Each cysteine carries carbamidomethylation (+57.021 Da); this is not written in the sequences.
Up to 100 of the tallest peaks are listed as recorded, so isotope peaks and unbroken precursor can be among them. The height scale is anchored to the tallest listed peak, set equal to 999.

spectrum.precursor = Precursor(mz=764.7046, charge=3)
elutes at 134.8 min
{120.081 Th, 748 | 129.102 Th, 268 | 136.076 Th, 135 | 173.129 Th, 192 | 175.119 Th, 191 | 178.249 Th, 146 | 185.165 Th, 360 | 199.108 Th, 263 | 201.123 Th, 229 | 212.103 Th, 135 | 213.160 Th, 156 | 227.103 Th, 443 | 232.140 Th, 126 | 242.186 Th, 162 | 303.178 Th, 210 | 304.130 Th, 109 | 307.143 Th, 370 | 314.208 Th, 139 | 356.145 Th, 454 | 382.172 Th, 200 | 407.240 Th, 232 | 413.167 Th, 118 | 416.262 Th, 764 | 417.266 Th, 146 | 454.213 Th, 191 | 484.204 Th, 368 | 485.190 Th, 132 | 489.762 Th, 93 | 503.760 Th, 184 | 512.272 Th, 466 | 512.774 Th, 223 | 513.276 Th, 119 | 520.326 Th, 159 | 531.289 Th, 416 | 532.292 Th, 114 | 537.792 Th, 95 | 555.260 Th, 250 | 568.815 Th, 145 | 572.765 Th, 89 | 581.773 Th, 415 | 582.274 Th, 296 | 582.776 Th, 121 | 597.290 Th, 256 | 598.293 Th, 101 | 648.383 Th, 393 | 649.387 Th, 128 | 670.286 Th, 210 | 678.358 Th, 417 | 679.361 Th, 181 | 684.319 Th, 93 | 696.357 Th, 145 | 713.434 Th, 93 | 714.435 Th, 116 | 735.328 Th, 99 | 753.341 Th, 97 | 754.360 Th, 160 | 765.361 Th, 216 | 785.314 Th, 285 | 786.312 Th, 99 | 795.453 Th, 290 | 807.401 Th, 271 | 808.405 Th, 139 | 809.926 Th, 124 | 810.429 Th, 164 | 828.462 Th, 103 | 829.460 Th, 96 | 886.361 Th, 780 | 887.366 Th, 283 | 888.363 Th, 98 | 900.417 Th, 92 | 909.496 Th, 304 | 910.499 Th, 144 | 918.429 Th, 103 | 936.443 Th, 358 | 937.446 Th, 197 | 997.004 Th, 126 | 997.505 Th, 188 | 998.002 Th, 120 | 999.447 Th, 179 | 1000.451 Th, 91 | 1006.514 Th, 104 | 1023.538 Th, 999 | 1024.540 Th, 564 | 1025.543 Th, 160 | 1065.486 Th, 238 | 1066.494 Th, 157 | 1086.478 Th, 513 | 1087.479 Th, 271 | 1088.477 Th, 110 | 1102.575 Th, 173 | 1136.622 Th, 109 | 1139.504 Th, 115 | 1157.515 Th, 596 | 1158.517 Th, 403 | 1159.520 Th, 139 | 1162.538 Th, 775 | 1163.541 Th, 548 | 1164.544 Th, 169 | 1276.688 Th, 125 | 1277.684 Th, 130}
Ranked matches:
1) VIPEEGAISSFPEEEFDLAGR: very strong, 99%
Molecular formula: C102H154N24O36; Monoisotopic mass: 2291.0958 Da; Precursor error: -1.7 ppm; Bonds covered: 12 of 20; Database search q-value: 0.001; Source protein: Fibronectin type III domain-containing protein 1 (FNDC1, Q4ZHG4); Organism: Homo sapiens; Observed mass: 2291.092 Da
Fragment annotation: 120.081 imm(F), 175.119 y1, 185.165 a2, 213.160 b2, 232.140 y2, 303.178 y3, 356.145 int(PEE), 413.167 int(PEEG), 416.262 y4, 417.266 y4 13C, 484.204 int(PEEGA), 485.190 int(PEEE), 531.289 y5, 532.292 y5 13C, 572.765 y10-H2O^2, 581.773 y10^2, 582.274 y10^2 13C, 582.776 y10^2 13C2, 597.290 int(PEEGAI), 598.293 int(PEEGAI) 13C, 678.358 y6, 679.361 y6 13C, 696.357 b7, 807.401 y7, 808.405 y7 13C, 918.429 y8-H2O, 936.443 y8, 937.446 y8 13C, 1065.486 y9, 1066.494 y9 13C, 1162.538 y10, 1163.541 y10 13C, 1164.544 y10 13C2

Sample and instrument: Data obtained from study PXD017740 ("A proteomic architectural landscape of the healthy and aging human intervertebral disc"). The biological source of the sample is Homo sapiens. Spatial proteomics of human lumbar intervertebral discs from a young and an aged cadaver, sampling 11 locations (outer and inner annulus fibrosus, nucleus pulposus and transition zone) across three disc levels to build a reference proteome and describe age-related changes. Conditions of this sample: material: intervertebral disc; extract: 4M guanidine hydrochloride extract, tryptic peptides; fraction: high pH reversed-phase fraction 2. Enzyme: trypsin. How were the spectra acquired? On Orbitrap Fusion Lumos, using HCD.